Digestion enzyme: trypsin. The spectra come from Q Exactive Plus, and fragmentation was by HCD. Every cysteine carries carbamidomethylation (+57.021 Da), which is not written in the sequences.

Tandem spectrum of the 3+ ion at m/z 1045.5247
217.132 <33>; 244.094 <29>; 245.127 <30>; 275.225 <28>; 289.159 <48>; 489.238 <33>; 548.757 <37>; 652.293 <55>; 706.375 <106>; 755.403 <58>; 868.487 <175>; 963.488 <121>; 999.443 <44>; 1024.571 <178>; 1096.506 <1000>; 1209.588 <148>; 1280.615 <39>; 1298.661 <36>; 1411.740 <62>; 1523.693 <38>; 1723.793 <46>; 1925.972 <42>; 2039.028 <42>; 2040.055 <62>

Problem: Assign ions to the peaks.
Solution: 289.159 [y2 +NR] | 489.238 [y4 +AE] | 245.127 [y4²⁺] | 652.293 [y5 +Y] | 999.443 [y8 +FEA] | 1096.506 [y9 +P] | 548.757 [y9²⁺] | 1209.588 [y10 +I] | 1280.615 [y11 +A] | 1523.693 [y13 +DQ] | 755.403 [b6] | 868.487 [b7 +I] | 1024.571 [b9 +GV] | 1298.661 [b11 +CN] | 1411.740 [b12 +L] | 706.375 [b12²⁺] | 1925.972 [b17] | 963.488 [b17²⁺] | 2039.028 [b18 +I] | 244.094 [internal NE]

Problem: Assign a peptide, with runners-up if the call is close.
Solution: RLELNEIGVCNLSLDQAIPFEAYAENR - 0.99

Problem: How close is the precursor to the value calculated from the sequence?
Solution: The calculated m/z is 1045.5240, so the error is +0.6 ppm.

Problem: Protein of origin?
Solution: Multifunctional fusion protein (cysC, A0A0H3C9Q7), residues 383 to 409.

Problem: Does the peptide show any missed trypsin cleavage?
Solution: No cut occurred after R1, so the count is 1.